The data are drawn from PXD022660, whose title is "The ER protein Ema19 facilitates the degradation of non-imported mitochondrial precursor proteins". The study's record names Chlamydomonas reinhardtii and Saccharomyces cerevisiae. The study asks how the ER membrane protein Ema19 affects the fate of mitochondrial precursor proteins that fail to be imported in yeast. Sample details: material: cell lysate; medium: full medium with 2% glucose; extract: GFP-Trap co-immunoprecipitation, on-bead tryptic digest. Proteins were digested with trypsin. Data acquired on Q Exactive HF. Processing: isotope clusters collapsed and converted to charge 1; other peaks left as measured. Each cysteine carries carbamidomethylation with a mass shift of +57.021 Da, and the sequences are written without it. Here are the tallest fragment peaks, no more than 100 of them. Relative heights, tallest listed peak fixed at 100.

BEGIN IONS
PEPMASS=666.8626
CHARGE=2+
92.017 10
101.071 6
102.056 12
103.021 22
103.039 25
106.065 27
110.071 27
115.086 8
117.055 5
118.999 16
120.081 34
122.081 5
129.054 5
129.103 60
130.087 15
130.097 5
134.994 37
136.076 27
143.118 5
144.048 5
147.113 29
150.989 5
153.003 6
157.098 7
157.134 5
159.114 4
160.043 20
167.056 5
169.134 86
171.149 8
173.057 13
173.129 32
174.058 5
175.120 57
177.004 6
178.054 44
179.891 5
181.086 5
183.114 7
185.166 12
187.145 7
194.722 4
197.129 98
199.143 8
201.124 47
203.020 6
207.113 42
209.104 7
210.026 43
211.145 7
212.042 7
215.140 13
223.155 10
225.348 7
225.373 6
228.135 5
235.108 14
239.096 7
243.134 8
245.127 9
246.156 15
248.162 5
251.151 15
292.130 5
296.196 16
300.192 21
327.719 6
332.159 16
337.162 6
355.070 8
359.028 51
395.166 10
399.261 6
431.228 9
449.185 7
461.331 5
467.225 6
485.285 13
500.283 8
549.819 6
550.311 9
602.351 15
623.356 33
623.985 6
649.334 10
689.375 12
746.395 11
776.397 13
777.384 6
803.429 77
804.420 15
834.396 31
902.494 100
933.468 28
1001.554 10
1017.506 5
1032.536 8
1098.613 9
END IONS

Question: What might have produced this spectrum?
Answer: SFPVVGGSPSVATK
Assignment confidence: 0.99

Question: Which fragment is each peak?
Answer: 120.08 = Imm-F, 129.10 = y1-18, 130.09 = y1-17, 147.11 = y1, 207.11 = a2, 235.11 = b2, 248.16 = y2, 296.20 = int PVV, 332.16 = b3, 431.23 = b4, 549.82 = y12^2+, 602.35 = y6, 623.36 = y13^2+, 689.38 = y7, 746.40 = y8, 803.43 = y9, 902.49 = y10, 1001.55 = y11, 1098.61 = y12

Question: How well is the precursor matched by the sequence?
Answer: The m/z should be 666.8615 in theory, so the error is +1.6 ppm.

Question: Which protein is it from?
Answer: Nucleolar protein NET1 (NET1, P47035, Saccharomyces cerevisiae), residues 823 to 836.